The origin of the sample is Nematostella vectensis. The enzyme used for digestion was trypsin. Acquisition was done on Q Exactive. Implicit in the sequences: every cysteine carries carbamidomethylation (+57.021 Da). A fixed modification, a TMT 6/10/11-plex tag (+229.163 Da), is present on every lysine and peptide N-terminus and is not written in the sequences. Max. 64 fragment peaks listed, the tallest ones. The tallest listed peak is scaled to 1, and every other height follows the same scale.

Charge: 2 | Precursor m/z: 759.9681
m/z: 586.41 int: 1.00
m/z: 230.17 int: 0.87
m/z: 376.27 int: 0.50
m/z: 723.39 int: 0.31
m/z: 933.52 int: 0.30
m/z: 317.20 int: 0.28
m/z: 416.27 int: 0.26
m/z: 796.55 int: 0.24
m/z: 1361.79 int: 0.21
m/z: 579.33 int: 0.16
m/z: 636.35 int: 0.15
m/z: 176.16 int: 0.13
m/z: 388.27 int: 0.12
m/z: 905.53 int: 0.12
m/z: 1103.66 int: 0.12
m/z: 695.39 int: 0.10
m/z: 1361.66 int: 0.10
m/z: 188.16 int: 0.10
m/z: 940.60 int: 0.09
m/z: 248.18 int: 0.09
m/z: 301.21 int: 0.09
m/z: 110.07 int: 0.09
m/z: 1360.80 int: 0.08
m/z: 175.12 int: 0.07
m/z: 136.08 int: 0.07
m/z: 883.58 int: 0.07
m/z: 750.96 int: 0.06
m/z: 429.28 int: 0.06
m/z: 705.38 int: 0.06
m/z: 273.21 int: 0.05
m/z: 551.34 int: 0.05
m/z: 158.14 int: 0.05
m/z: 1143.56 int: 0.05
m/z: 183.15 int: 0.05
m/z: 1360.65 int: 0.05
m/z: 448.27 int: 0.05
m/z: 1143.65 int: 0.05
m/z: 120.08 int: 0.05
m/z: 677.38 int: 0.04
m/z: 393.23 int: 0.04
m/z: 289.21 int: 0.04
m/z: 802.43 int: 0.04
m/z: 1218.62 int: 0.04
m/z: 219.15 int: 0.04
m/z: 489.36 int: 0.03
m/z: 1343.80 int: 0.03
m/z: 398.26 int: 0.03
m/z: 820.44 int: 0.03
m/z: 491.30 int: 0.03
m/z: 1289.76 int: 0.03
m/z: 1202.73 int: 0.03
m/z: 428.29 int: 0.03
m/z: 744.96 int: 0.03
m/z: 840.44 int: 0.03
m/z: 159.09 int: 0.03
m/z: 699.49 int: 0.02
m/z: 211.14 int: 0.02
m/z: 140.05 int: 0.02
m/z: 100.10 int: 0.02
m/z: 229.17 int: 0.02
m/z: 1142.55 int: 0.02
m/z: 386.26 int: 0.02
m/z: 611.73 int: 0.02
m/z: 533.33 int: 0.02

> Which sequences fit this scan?
SVYGSPIPLK
Posterior probability: 99%

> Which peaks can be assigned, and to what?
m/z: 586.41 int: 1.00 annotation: y3
m/z: 230.17 int: 0.87 annotation: cleaved tag
m/z: 376.27 int: 0.50 annotation: y1
m/z: 723.39 int: 0.31 annotation: b5
m/z: 933.52 int: 0.30 annotation: b7
m/z: 317.20 int: 0.28 annotation: b1
m/z: 416.27 int: 0.26 annotation: b2
m/z: 796.55 int: 0.24 annotation: y5
m/z: 1361.79 int: 0.21 annotation: unassigned
m/z: 579.33 int: 0.16 annotation: b3
m/z: 636.35 int: 0.15 annotation: b4
m/z: 176.16 int: 0.13 annotation: unassigned
m/z: 388.27 int: 0.12 annotation: a2
m/z: 905.53 int: 0.12 annotation: a7
m/z: 1103.66 int: 0.12 annotation: y8
m/z: 695.39 int: 0.10 annotation: a5
m/z: 1361.66 int: 0.10 annotation: unassigned
m/z: 188.16 int: 0.10 annotation: unassigned
m/z: 940.60 int: 0.09 annotation: y7
m/z: 248.18 int: 0.09 annotation: unassigned
m/z: 301.21 int: 0.09 annotation: unassigned
m/z: 110.07 int: 0.09 annotation: unassigned
m/z: 1360.80 int: 0.08 annotation: unassigned
m/z: 175.12 int: 0.07 annotation: unassigned
m/z: 136.08 int: 0.07 annotation: Imm-Y
m/z: 883.58 int: 0.07 annotation: y6
m/z: 750.96 int: 0.06 annotation: parent-H2O++
m/z: 429.28 int: 0.06 annotation: unassigned
m/z: 705.38 int: 0.06 annotation: b5-H2O
m/z: 273.21 int: 0.05 annotation: unassigned
m/z: 551.34 int: 0.05 annotation: a3
m/z: 158.14 int: 0.05 annotation: unassigned
m/z: 1143.56 int: 0.05 annotation: unassigned
m/z: 183.15 int: 0.05 annotation: internal-PI-CO
m/z: 1360.65 int: 0.05 annotation: unassigned
m/z: 448.27 int: 0.05 annotation: unassigned
m/z: 1143.65 int: 0.05 annotation: b9
m/z: 120.08 int: 0.05 annotation: unassigned
m/z: 677.38 int: 0.04 annotation: unassigned
m/z: 393.23 int: 0.04 annotation: unassigned
m/z: 289.21 int: 0.04 annotation: a1
m/z: 802.43 int: 0.04 annotation: b6-H2O
m/z: 1218.62 int: 0.04 annotation: unassigned
m/z: 219.15 int: 0.04 annotation: unassigned
m/z: 489.36 int: 0.03 annotation: y2
m/z: 1343.80 int: 0.03 annotation: unassigned
m/z: 398.26 int: 0.03 annotation: b2-H2O
m/z: 820.44 int: 0.03 annotation: b6
m/z: 491.30 int: 0.03 annotation: unassigned
m/z: 1289.76 int: 0.03 annotation: unassigned
m/z: 1202.73 int: 0.03 annotation: y9
m/z: 428.29 int: 0.03 annotation: unassigned
m/z: 744.96 int: 0.03 annotation: unassigned
m/z: 840.44 int: 0.03 annotation: unassigned
m/z: 159.09 int: 0.03 annotation: unassigned
m/z: 699.49 int: 0.02 annotation: y4
m/z: 211.14 int: 0.02 annotation: internal-PI
m/z: 140.05 int: 0.02 annotation: unassigned
m/z: 100.10 int: 0.02 annotation: unassigned
m/z: 229.17 int: 0.02 annotation: unassigned
m/z: 1142.55 int: 0.02 annotation: unassigned
m/z: 386.26 int: 0.02 annotation: unassigned
m/z: 611.73 int: 0.02 annotation: unassigned
m/z: 533.33 int: 0.02 annotation: unassigned

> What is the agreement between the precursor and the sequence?
We calculate m/z 759.9684, so the error is -0.4 ppm.

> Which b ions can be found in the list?
b1, b2, b3, b4, b5, b6, b7 and b9.